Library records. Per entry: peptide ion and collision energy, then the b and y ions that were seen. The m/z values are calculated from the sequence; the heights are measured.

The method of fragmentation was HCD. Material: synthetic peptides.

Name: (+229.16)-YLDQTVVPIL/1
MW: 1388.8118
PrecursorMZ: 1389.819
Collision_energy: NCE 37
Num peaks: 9
245.1860 1 y2
342.2387 4 y3
393.2336 45 b1
506.3176 22 b2
621.3445 100 b3
749.4031 57 b4
850.4508 95 b5
949.5192 39 b6
1048.5876 12 b7

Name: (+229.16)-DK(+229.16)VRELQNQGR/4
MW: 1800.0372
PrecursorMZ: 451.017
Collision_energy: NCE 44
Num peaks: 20
175.1190 100 y1
232.1404 42 y2
319.8797 14 b4 3+
345.1971 67 b1
351.7312 91 b2 2+
360.1990 34 y3
362.8939 18 b5 3+
400.5886 8 b6 3+
401.2654 57 b3 2+
443.2748 22 b7 3+
474.2419 52 y4
481.2891 25 b8 3+
486.2897 11 y10 3+
543.8372 4 b5 2+
600.3793 10 b6 2+
602.3005 25 y5
664.4086 7 b7 2+
715.3846 22 y6
721.4300 7 b8 2+
844.4272 15 y7

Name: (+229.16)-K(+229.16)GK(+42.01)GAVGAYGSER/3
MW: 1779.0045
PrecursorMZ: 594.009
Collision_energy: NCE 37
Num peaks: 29
175.1190 91 y1
294.2177 13 b1 2+
304.1616 6 y2
322.7284 5 b2 2+
391.1936 3 y3
407.7812 34 b3 2+
436.2919 33 b4 2+
448.2150 12 y4
471.8105 81 b5 2+
521.3447 50 b6 2+
549.8554 62 b7 2+
585.3740 100 b8 2+
587.4281 5 b1
611.2784 15 y5
666.9056 27 b9 2+
682.3155 8 y6
695.4164 27 b10 2+
738.9324 16 b11 2+
739.3369 43 y7
803.4537 23 b12 2+
838.4053 16 y8
871.5765 2 b4
909.4424 7 y9
942.6136 5 b5
966.4639 20 y10
1041.6821 3 b6
1098.7035 2 b7
1136.5695 3 y11
1193.5909 12 y12

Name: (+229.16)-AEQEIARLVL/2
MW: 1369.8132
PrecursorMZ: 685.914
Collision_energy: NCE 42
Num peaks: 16
132.1019 2 y1
231.1703 10 y2
301.2073 19 b1
430.2499 27 b2
500.3555 3 y4
514.2903 47 b7 2+
558.3085 24 b3
570.8323 9 b8 2+
620.3666 9 b9 2+
684.4767 17 y6
687.3511 100 b4
800.4351 31 b5
813.5193 5 y7
871.4723 20 b6
941.5778 17 y8
1070.6205 11 y9

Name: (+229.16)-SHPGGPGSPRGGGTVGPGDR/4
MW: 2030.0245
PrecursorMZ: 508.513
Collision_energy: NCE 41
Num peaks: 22
175.1190 42 y1
222.6137 4 y4 2+
227.6342 5 b2 2+
276.1606 4 b3 2+
304.6713 12 b4 2+
317.2022 69 b1
333.1821 10 b5 2+
347.1674 7 y3
444.2201 12 y4
454.2611 100 b2
501.2416 25 y5
563.2916 13 y12 2+
600.3100 5 y6
606.8076 10 y13 2+
635.3184 15 y14 2+
665.3568 5 b5
683.8447 26 y15 2+
712.3555 40 y16 2+
716.3682 5 b14 2+
740.8662 86 y17 2+
789.3926 7 y18 2+
872.4221 11 y10

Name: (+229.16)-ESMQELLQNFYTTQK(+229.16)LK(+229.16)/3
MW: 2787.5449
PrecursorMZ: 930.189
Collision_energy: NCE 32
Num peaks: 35
359.2128 55 b1
376.2757 86 y1
423.8125 11 y3 2+
446.2448 23 b2
487.8418 19 y4 2+
489.3598 54 y2
538.3656 36 y5 2+
577.2853 27 b3
588.8895 43 y6 2+
670.4211 42 y7 2+
705.3439 36 b4
743.9553 33 y8 2+
800.9768 33 y9 2+
834.3865 100 b5
846.6177 30 y3
865.0061 60 y10 2+
921.5481 37 y11 2+
947.4705 92 b6
974.6763 21 y4
978.0901 30 y12 2+
1042.6115 14 y13 2+
1060.5546 62 b7
1075.7240 32 y5
1106.6407 13 y14 2+
1150.6035 27 b15 2+
1172.1610 9 y15 2+
1176.7716 41 y6
1188.6132 21 b8
1207.1455 20 b16 2+
1215.6770 15 y16 2+
1302.6561 11 b9
1339.8350 31 y7
1449.7245 8 b10
1486.9033 7 y8
1600.9463 7 y9